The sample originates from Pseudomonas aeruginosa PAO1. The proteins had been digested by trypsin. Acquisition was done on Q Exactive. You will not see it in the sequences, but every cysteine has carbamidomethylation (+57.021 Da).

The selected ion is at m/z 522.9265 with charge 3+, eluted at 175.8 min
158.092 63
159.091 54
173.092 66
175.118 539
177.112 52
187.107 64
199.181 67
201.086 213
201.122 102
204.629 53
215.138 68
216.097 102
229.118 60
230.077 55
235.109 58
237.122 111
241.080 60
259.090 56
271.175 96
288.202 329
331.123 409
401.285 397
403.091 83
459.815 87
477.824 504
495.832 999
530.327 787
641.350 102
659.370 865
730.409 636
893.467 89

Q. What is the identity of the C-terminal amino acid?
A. Arginine, i.e. R.

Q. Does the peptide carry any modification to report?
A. No, none.

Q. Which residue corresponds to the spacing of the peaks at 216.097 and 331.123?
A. The gap comes to 115.026. The residue that fits is aspartate (D), residue mass 115.027.

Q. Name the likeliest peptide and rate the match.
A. TNDLETYAEEIIR [confident, 99%]

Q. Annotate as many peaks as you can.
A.
659.370 → y5
530.327 → y4
730.409 → y6
175.118 → y1
331.123 → b3
401.285 → y3
288.202 → y2
201.086 → int(AE)
216.097 → b2
201.122 → int(DL-28)
271.175 → y2-17
893.467 → y7
173.092 → int(AE-28)
158.092 → y1-17
229.118 → int(DL)
241.080 → int(EE-18)
235.109 → int(YA)
259.090 → int(EE)
230.077 → int(ND)